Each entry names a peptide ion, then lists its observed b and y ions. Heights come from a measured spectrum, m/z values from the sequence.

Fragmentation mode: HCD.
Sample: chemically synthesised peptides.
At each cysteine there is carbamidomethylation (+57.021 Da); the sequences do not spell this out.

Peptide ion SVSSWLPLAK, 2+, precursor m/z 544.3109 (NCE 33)
• (147.113, 7) [y1]
• (187.108, 40) [b2]
• (218.150, 12) [y2]
• (274.140, 6) [b3]
• (331.234, 2) [y3]
• (364.229, 3) [y6++]
• (407.745, 1) [y7++]
• (428.287, 100) [y4]
• (541.371, 22) [y5]
• (727.450, 18) [y6]
• (814.482, 15) [y7]
• (901.514, 89) [y8]

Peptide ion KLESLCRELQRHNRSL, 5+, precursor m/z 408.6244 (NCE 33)
• (110.071, 11) [imm. H]
• (132.102, 15) [y1]
• (219.134, 3) [y2]
• (242.186, 7) [b2]
• (304.170, 1) [y7+++]
• (313.672, 3) [y5++]
• (341.865, 1) [y8+++]
• (366.191, 1) [b6++]
• (371.229, 5) [b3]
• (375.235, 2) [y3]
• (391.723, 4) [y6++]
• (436.913, 7) [y10+++]
• (444.242, 1) [b7++]
• (455.752, 11) [y7++]
• (458.261, 9) [b4]
• (489.278, 6) [y4]
• (490.257, 100) [y11+++]
• (508.763, 1) [b8++]
• (512.294, 6) [y8++]
• (527.951, 21) [y12+++]
• (556.962, 31) [y13+++]
• (565.305, 2) [b9++]
• (571.345, 2) [b5]
• (576.815, 4) [y9++]
• (599.976, 17) [y14+++]
• (626.337, 5) [y5]

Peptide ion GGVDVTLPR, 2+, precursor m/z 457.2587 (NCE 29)
• (115.050, 3) [b2]
• (175.119, 5) [y1]
• (214.119, 17) [b3]
• (272.172, 21) [y2]
• (293.190, 1) [y5++]
• (329.146, 32) [b4]
• (385.256, 18) [y3]
• (428.214, 4) [b5]
• (486.303, 86) [y4]
• (529.262, 1) [b6]
• (585.372, 47) [y5]
• (700.399, 100) [y6]
• (799.467, 2) [y7]

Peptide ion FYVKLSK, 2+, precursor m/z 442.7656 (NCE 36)
• (147.113, 43) [y1]
• (234.145, 81) [y2]
• (287.700, 3) [y5++]
• (311.139, 32) [b2]
• (347.229, 100) [y3]
• (410.207, 2) [b3]
• (475.324, 67) [y4]
• (574.392, 90) [y5]
• (651.386, 3) [b5]
• (737.456, 36) [y6]

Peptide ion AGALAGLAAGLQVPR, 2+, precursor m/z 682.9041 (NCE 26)
• (129.066, 2) [b2]
• (175.119, 3) [y1]
• (200.103, 31) [b3]
• (272.172, 52) [y2]
• (313.187, 40) [b4]
• (371.240, 19) [y3]
• (384.224, 39) [b5]
• (406.243, 1) [y8++]
• (441.246, 32) [b6]
• (462.785, 1) [y9++]
• (491.296, 1) [y10++]
• (499.299, 19) [y4]
• (526.814, 3) [y11++]
• (554.330, 33) [b7]
• (612.383, 15) [y5]
• (618.875, 1) [y13++]
• (625.367, 27) [b8]
• (669.404, 85) [y6]
• (696.404, 15) [b9]
• (740.441, 81) [y7]
• (753.425, 6) [b10]
• (811.478, 100) [y8]
• (866.509, 4) [b11]
• (924.562, 23) [y9]
• (981.584, 95) [y10]
• (994.568, 4) [b12]
• (1052.621, 48) [y11]
• (1093.636, 6) [b13]
• (1165.705, 2) [y12]

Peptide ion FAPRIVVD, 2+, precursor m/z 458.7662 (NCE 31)
• (134.045, 14) [y1]
• (219.113, 17) [b2]
• (233.113, 12) [y2]
• (236.637, 1) [b4++]
• (293.179, 2) [b5++]
• (342.713, 2) [b6++]
• (349.713, 3) [y6++]
• (472.267, 5) [b4]
• (585.351, 12) [b5]
• (601.367, 2) [y5]
• (684.419, 35) [b6]
• (698.420, 100) [y6]
• (769.457, 10) [y7]
• (783.488, 6) [b7]

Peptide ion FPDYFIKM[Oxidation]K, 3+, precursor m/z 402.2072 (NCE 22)
• (147.113, 1) [y1]
• (211.625, 1) [y3++]
• (245.128, 1) [b2]
• (268.167, 1) [y4++]
• (294.148, 2) [y2]
• (341.701, 1) [y5++]
• (360.155, 1) [b3]
• (422.243, 3) [y3]
• (423.233, 5) [y6++]
• (480.747, 12) [y7++]
• (523.219, 3) [b4]
• (529.273, 100) [y8++]
• (535.327, 3) [y4]
• (670.287, 1) [b5]
• (682.396, 3) [y5]
• (845.459, 3) [y6]
• (960.486, 2) [y7]

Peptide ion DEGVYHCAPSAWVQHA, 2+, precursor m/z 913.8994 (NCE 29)
• (227.114, 100) [y2]
• (245.077, 14) [b2]
• (302.098, 39) [b3]
• (355.172, 22) [y3]
• (401.167, 21) [b4]
• (454.241, 24) [y4]
• (632.288, 41) [y11++]
• (640.320, 14) [y5]
• (701.289, 27) [b6]
• (713.820, 17) [y12++]
• (856.386, 20) [y15++]
• (861.320, 36) [b7]
• (869.376, 38) [b15++]
• (895.442, 90) [y8]
• (932.357, 52) [b8]
• (966.479, 28) [y9]
• (1126.510, 24) [y10]
• (1187.479, 29) [b11]

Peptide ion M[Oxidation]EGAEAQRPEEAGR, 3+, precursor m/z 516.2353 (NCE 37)
• (175.119, 9) [y1]
• (232.140, 2) [y2]
• (277.085, 8) [b2]
• (303.178, 16) [y3]
• (329.661, 4) [y6++]
• (334.107, 5) [b3]
• (405.144, 1) [b4]
• (407.712, 8) [y7++]
• (432.220, 9) [y4]
• (471.741, 12) [y8++]
• (507.260, 59) [y9++]
• (534.186, 1) [b5]
• (561.263, 2) [y5]
• (571.781, 34) [y10++]
• (607.300, 27) [y11++]
• (635.810, 100) [y12++]
• (658.315, 34) [y6]
• (700.332, 25) [y13++]
• (814.417, 1) [y7]
• (942.475, 1) [y8]
• (986.436, 1) [b9]

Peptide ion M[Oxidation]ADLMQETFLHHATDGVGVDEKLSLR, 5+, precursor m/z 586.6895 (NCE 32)
• (175.119, 19) [y1]
• (219.080, 17) [b2]
• (249.157, 2) [y6+++]
• (288.203, 4) [y2]
• (308.711, 7) [y5++]
• (334.107, 29) [b3]
• (373.232, 17) [y6++]
• (375.235, 17) [y3]
• (430.745, 9) [y7++]
• (447.191, 34) [b4]
• (480.280, 6) [y8++]
• (488.319, 27) [y4]
• (508.790, 27) [y9++]
• (532.950, 9) [y15+++]
• (558.325, 7) [y10++]
• (578.231, 14) [b5]
• (578.636, 17) [y16+++]
• (586.835, 100) [y11++]
• (616.331, 15) [y17+++]
• (616.414, 6) [y5]
• (644.349, 11) [y12++]
• (665.353, 25) [y18+++]
• (694.873, 12) [y13++]
• (699.036, 23) [y19+++]
• (730.391, 12) [y14++]
• (742.050, 18) [y20+++]
• (745.457, 12) [y6]
• (798.921, 19) [y15++]
• (860.484, 20) [y7]
• (867.450, 6) [y16++]
• (959.552, 4) [y8]
• (1016.573, 13) [y9]
• (1172.663, 3) [y11]

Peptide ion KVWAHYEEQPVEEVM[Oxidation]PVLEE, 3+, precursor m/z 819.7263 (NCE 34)
• (148.060, 100) [y1]
• (228.171, 9) [b2]
• (277.103, 40) [y2]
• (390.187, 33) [y3]
• (414.250, 5) [b3]
• (457.730, 8) [b7++]
• (622.346, 22) [b5]
• (634.807, 31) [b10++]
• (684.341, 39) [b11++]
• (748.862, 49) [b12++]
• (785.409, 12) [b6]
• (813.383, 97) [b13++]
• (862.918, 59) [b14++]
• (914.452, 12) [b7]
• (936.435, 40) [b15++]
• (1043.495, 17) [b8]
• (1171.553, 38) [b9]
• (1367.674, 9) [b11]